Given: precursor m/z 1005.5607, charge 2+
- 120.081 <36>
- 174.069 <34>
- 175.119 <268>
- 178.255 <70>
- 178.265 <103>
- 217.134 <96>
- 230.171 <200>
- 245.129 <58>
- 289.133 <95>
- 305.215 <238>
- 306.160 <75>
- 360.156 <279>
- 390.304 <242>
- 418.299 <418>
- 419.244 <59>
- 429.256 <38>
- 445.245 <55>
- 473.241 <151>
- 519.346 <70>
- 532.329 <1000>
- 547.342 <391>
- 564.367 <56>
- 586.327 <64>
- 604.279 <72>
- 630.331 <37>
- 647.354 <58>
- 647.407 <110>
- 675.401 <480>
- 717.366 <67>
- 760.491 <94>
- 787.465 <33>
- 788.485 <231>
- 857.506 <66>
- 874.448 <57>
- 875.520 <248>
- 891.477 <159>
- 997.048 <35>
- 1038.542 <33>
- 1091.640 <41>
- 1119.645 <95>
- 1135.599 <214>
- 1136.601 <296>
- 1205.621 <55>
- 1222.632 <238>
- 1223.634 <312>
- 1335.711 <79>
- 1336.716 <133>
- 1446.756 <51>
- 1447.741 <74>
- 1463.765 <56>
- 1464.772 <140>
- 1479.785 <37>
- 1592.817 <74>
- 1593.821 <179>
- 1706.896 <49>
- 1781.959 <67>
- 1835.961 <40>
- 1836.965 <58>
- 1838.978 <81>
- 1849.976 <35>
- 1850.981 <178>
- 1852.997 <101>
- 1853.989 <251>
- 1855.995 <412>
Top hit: (tmtpro)-LEQISPFPFDLIMR (prob. 99%)
PTMs: a TMTpro tag on the N-terminus
Error: +4.4 ppm
Share of listed intensity explained: 74%
Bonds covered: 12 of 13
Fragment assignments: 120.081 (imm. F), 175.119 (y1), 217.134 (internal PF-CO), 245.129 (internal PF), 289.133 (y2-NH3), 305.215 (intact tag), 306.160 (y2), 360.156 (internal PFD), 390.304 (a1), 418.299 (b1), 419.244 (y3), 445.245 (internal ISPF), 473.241 (internal PFDL), 519.346 (a2), 532.329 (y4), 547.342 (b2), 586.327 (internal PFDLI), 604.279 (internal PFPFD), 630.331 (y5-NH3), 647.354 (y5), 647.407 (a3), 675.401 (b3), 717.366 (internal PFPFDL), 760.491 (a4), 788.485 (b4), 857.506 (b5-H2O), 874.448 (y7-NH3), 875.520 (b5), 891.477 (y7), 997.048 (precursor-NH3^2), 1038.542 (y8), 1091.640 (a7), 1119.645 (b7), 1135.599 (y9), 1136.601 (y9+i), 1222.632 (y10), 1223.634 (y10+i), 1335.711 (y11), 1446.756 (y12-NH3), 1463.765 (y12), 1592.817 (y13)

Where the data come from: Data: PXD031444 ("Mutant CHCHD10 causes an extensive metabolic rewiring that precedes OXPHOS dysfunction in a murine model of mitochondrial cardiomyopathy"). The sample under study is from Mus musculus. The digesting enzyme was trypsin. Spectra from Orbitrap Fusion Lumos, fragmentation method HCD.